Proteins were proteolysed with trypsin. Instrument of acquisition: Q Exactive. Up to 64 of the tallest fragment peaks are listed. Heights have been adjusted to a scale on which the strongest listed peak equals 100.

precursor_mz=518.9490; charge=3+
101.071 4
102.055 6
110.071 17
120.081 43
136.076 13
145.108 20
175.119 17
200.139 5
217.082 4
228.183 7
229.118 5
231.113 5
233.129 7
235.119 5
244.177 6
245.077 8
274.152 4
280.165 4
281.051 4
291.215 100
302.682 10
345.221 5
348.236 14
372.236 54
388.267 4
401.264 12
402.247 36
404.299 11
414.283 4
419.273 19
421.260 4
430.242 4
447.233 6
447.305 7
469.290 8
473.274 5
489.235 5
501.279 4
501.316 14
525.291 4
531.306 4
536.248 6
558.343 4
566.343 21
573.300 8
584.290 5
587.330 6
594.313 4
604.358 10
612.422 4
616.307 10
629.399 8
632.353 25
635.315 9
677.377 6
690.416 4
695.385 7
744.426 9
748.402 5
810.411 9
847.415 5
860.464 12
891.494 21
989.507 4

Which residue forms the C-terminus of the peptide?
Lysine [K].

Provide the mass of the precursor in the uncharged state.
Taking the proton mass 1.00728 off the m/z and then multiplying by 3 gives 1553.825 Da.

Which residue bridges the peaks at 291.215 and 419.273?
Gap 128.058: glutamine (Q), residue mass 128.059.

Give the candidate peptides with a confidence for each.
[iTRAQ4plex]-VQPYLDEFQK[iTRAQ4plex]
Estimated confidence: 99%

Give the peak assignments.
{"291.22": "y1", "372.24": "b2", "120.08": "imm(F)", "402.25": "y2-NH3", "632.35": "b4", "566.34": "y3", "145.11": "whole tag", "419.27": "y2", "136.08": "imm(Y)", "860.46": "b6", "401.26": "y2-H2O", "604.36": "a4", "810.41": "y5", "245.08": "internal DE", "469.29": "b3", "695.39": "y4", "677.38": "y4-H2O", "244.18": "b1", "102.06": "imm(E)", "229.12": "internal LD", "489.24": "internal PYLD", "217.08": "internal DE-CO", "101.07": "imm(Q)", "989.51": "b7"}

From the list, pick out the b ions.
b1, b2, b3, b4, b6 and b7.

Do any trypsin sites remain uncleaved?
No missed cleavages.

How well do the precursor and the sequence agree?
Calculated m/z: 518.9517; error: -5.2 ppm.